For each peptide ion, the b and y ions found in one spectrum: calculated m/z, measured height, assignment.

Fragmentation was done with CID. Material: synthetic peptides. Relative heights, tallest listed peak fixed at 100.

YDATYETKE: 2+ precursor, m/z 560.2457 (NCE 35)
(972.43, 36) (b8)
(956.42, 14) (y8)
(844.34, 13) (b7)
(841.39, 100) (y7)
(770.36, 46) (y6)
(743.29, 12) (b6)
(669.31, 63) (y5)
(614.25, 10) (b5)
(506.25, 25) (y4)
(486.72, 7) (b8(2+))
(451.18, 17) (b4)
(421.20, 1) (y7(2+))
(377.20, 20) (y3)
(350.13, 18) (b3)
(279.10, 55) (b2)
(276.16, 10) (y2)

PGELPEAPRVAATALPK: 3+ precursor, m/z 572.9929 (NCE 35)
(810.46, 67) (y16(2+))
(781.95, 41) (y15(2+))
(737.41, 10) (b15(2+))
(717.43, 43) (y14(2+))
(694.34, 1) (b7)
(680.86, 14) (b14(2+))
(671.41, 5) (y7)
(660.89, 100) (y13(2+))
(645.35, 2) (b13(2+))
(623.30, 8) (b6)
(612.36, 5) (y12(2+))
(594.82, 2) (b12(2+))
(559.30, 1) (b11(2+))
(547.84, 28) (y11(2+))
(512.32, 4) (y10(2+))
(474.25, 1) (b9(2+))
(397.21, 35) (b4)
(357.25, 1) (y3)
(284.12, 25) (b3)
(244.17, 13) (y2)

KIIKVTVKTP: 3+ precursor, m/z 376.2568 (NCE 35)
(782.55, 7) (b7)
(545.33, 11) (y5)
(506.35, 100) (b9(2+))
(499.83, 44) (y9(2+))
(483.37, 15) (b4)
(455.83, 41) (b8(2+))
(444.28, 11) (y4)
(443.29, 30) (y8(2+))
(355.27, 7) (b3)
(345.21, 4) (y3)
(322.70, 7) (y6(2+))
(291.72, 11) (b5(2+))
(273.17, 7) (y5(2+))
(242.19, 7) (b2)
(217.12, 7) (y2)
(116.07, 22) (y1)

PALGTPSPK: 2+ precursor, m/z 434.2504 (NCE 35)
(770.44, 25) (y8)
(699.40, 100) (y7)
(624.34, 2) (b7)
(586.32, 55) (y6)
(529.30, 8) (y5)
(440.25, 1) (b5)
(428.25, 8) (y4)
(339.20, 3) (b4)
(282.18, 18) (b3)
(244.17, 6) (y2)
(169.10, 43) (b2)

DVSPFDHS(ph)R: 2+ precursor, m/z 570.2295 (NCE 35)
(965.34, 3) (b8)
(925.36, 10) (y7)
(838.32, 35) (y6)
(798.34, 5) (b7)
(741.27, 15) (y5)
(661.28, 6) (b6)
(594.20, 5) (y4)
(546.26, 5) (b5)
(512.72, 100) (y8(2+))
(483.17, 6) (b8(2+))
(479.18, 9) (y3)
(463.18, 75) (y7(2+))
(419.67, 63) (y6(2+))
(399.67, 2) (b7(2+))
(399.19, 5) (b4)
(371.14, 89) (y5(2+))
(342.12, 3) (y2)
(302.13, 17) (b3)
(215.10, 19) (b2)
(175.12, 2) (y1)

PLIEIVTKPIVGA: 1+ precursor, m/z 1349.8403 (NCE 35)
(1260.79, 30) (b12)
(1203.77, 100) (b11)
(1139.70, 2) (y11)
(1104.70, 28) (b10)
(991.62, 7) (b9)
(897.58, 6) (y9)
(894.57, 76) (b8)
(784.49, 4) (y8)
(766.47, 47) (b7)
(685.42, 12) (y7)
(665.42, 75) (b6)
(584.38, 9) (y6)
(566.35, 54) (b5)
(456.28, 2) (y5)
(453.27, 27) (b4)

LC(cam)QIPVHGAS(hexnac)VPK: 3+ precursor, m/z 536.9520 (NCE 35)
(1094.58, 5) (y9)
(898.46, 2) (y7)
(761.40, 8) (y6)
(748.38, 37) (y12(2+))
(711.39, 2) (b6)
(704.38, 100) (y5)
(668.37, 60) (y11(2+))
(604.34, 18) (y10(2+))
(547.80, 18) (y9(2+))
(515.26, 11) (b4)
(499.27, 21) (y8(2+))
(488.76, 2) (b9(2+))
(449.74, 10) (y7(2+))
(424.73, 5) (b7(2+))
(402.18, 12) (b3)
(274.12, 24) (b2)
(244.17, 3) (y2)

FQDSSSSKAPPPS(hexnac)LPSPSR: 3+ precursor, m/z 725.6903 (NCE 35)
(1237.64, 3) (y10)
(1140.59, 12) (y9)
(1043.54, 11) (y8)
(1035.47, 10) (b10)
(1014.50, 1) (y18(2+))
(957.46, 1) (b17(2+))
(950.47, 38) (y17(2+))
(946.48, 3) (y7)
(938.42, 87) (b9)
(908.93, 1) (b16(2+))
(892.95, 7) (y16(2+))
(867.38, 10) (b8)
(849.44, 28) (y15(2+))
(816.89, 3) (b14(2+))
(805.92, 10) (y14(2+))
(762.41, 8) (y13(2+))
(760.35, 2) (b13(2+))
(739.29, 2) (b7)
(718.89, 2) (y12(2+))
(656.37, 6) (y6)
(654.84, 7) (y11(2+))
(652.26, 31) (b6)
(619.32, 100) (y10(2+))
(615.29, 5) (b12(2+))
(570.80, 21) (y9(2+))
(566.77, 11) (b11(2+))
(565.23, 2) (b5)
(543.29, 35) (y5)
(522.27, 6) (y8(2+))
(518.24, 69) (b10(2+))
(478.19, 4) (b4)
(469.71, 10) (b9(2+))
(446.24, 3) (y4)
(391.16, 4) (b3)
(359.20, 2) (y3)
(328.69, 1) (y6(2+))
(276.13, 10) (b2)
(272.15, 2) (y5(2+))

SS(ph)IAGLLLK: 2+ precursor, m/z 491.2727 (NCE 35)
(894.51, 2) (y8)
(835.43, 3) (b8)
(727.51, 36) (y7)
(722.35, 3) (b7)
(614.42, 100) (y6)
(609.26, 2) (b6)
(543.39, 70) (y5)
(486.36, 4) (y4)
(447.76, 3) (y8(2+))
(439.16, 25) (b4)
(373.28, 44) (y3)
(368.12, 9) (b3)
(364.26, 14) (y7(2+))
(260.20, 17) (y2)
(255.04, 15) (b2)
(147.11, 7) (y1)

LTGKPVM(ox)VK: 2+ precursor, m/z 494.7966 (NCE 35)
(875.50, 2) (y8)
(842.48, 7) (b8)
(774.45, 28) (y7)
(743.41, 3) (b7)
(717.43, 3) (y6)
(596.38, 2) (b6)
(589.34, 100) (y5)
(438.25, 41) (y8(2+))
(421.74, 1) (b8(2+))
(400.26, 7) (b4)
(393.22, 3) (y3)
(387.73, 22) (y7(2+))
(372.21, 1) (b7(2+))
(359.22, 4) (y6(2+))
(246.18, 2) (y2)
(215.14, 9) (b2)
(147.11, 2) (y1)

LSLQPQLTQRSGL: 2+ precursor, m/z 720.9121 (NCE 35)
(1240.70, 1) (y11)
(1165.67, 1) (b10)
(1127.62, 6) (y10)
(1009.57, 4) (b9)
(999.56, 100) (y9)
(902.51, 1) (y8)
(881.51, 3) (b8)
(780.46, 6) (b7)
(774.45, 4) (y7)
(667.38, 3) (b6)
(661.36, 9) (y6)
(655.36, 10) (b12(2+))
(626.85, 7) (b11(2+))
(620.85, 14) (y11(2+))
(583.34, 5) (b10(2+))
(564.31, 12) (y10(2+))
(560.32, 9) (y5)
(500.28, 13) (y9(2+))
(442.27, 14) (b4)
(432.26, 7) (y4)
(331.19, 2) (y6(2+))
(314.21, 10) (b3)
(276.16, 1) (y3)

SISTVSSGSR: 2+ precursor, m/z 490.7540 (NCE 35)
(780.38, 100) (y8)
(719.36, 1) (b8)
(693.35, 14) (y7)
(662.34, 5) (b7)
(592.30, 18) (y6)
(575.30, 14) (b6)
(447.24, 5) (y9(2+))
(406.20, 48) (y4)
(390.70, 23) (y8(2+))
(389.20, 5) (b4)
(347.18, 1) (y7(2+))
(319.17, 11) (y3)
(296.66, 1) (y6(2+))
(288.16, 7) (b3)
(262.15, 3) (y2)
(201.12, 32) (b2)
(175.12, 5) (y1)

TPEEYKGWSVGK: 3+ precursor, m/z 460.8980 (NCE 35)
(748.35, 4) (b6)
(640.32, 100) (y11(2+))
(633.34, 32) (y6)
(620.26, 4) (b5)
(617.79, 6) (b11(2+))
(591.79, 91) (y10(2+))
(589.28, 2) (b10(2+))
(576.31, 9) (y5)
(527.27, 15) (y9(2+))
(496.23, 2) (b8(2+))
(403.19, 2) (b7(2+))
(390.23, 13) (y4)
(381.22, 4) (y7(2+))
(374.68, 2) (b6(2+))
(328.15, 4) (b3)
(303.20, 2) (y3)
(204.13, 4) (y2)
(199.11, 11) (b2)

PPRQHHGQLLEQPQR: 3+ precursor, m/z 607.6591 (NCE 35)
(1068.58, 56) (y9)
(1051.55, 4) (b9)
(1011.56, 19) (y8)
(938.47, 2) (b8)
(883.50, 49) (y7)
(862.46, 38) (y14(2+))
(823.93, 22) (b14(2+))
(813.93, 9) (y13(2+))
(810.41, 9) (b7)
(770.42, 69) (y6)
(753.39, 19) (b6)
(735.88, 3) (y12(2+))
(711.37, 59) (b12(2+))
(671.85, 22) (y11(2+))
(657.33, 59) (y5)
(647.34, 53) (b11(2+))
(616.33, 61) (b5)
(582.82, 100) (b10(2+))
(534.79, 3) (y9(2+))
(528.29, 42) (y4)
(526.28, 44) (b9(2+))
(506.28, 2) (y8(2+))
(479.27, 9) (b4)
(469.74, 58) (b8(2+))
(405.71, 20) (b7(2+))
(400.23, 37) (y3)
(385.71, 1) (y6(2+))
(377.20, 43) (b6(2+))
(351.21, 4) (b3)
(308.67, 6) (b5(2+))
(303.18, 2) (y2)
(200.62, 2) (y3(2+))
(195.11, 6) (b2)
(175.12, 3) (y1)